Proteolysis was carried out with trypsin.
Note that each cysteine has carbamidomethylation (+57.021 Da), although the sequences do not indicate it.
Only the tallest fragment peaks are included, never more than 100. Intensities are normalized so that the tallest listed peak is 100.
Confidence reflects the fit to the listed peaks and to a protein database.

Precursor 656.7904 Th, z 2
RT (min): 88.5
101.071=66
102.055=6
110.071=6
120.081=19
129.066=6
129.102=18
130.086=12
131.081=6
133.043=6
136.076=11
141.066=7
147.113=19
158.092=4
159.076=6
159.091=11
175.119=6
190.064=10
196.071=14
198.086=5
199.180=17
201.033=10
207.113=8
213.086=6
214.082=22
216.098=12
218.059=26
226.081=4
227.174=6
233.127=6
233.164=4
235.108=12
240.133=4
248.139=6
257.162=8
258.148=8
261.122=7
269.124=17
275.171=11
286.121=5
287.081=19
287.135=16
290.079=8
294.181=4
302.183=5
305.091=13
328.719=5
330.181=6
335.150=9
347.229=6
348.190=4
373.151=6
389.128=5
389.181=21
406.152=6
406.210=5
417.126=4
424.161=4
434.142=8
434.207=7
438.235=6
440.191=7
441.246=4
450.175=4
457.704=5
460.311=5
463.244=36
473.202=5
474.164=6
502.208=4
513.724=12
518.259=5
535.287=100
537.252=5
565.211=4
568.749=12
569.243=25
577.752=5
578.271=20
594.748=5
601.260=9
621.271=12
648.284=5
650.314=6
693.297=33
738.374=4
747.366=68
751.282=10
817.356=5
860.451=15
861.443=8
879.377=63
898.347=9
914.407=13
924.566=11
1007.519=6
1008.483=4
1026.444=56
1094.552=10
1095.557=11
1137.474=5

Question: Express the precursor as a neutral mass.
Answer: It is 1311.566 Da, since (m/z − 1.00728) × 2 gives that value.

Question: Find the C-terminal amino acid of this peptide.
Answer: Residue: lysine (K).

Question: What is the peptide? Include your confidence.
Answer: ASQFWDDCRK [0.99]

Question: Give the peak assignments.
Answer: 101.071 Q immonium; 120.081 F immonium; 129.102 y1-H2O; 130.086 y1-NH3; 131.081 a2; 133.043 C(cam) immonium; 141.066 b2-H2O; 147.113 y1; 159.076 b2; 159.091 W immonium; 269.124 b3-H2O; 287.135 b3; 406.210 a4; 434.207 b4; 440.191 y6 2+; 463.244 y3; 513.724 y7 2+; 568.749 y8-H2O 2+; 569.243 y8-NH3 2+; 577.752 y8 2+; 578.271 y4; 621.271 y9 2+; 693.297 y5; 879.377 y6; 1026.444 y7; 1137.474 y8-NH3

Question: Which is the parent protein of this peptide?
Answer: Long-chain fatty acid transport protein 2 (Slc27a2, O35488), residues 294 to 303.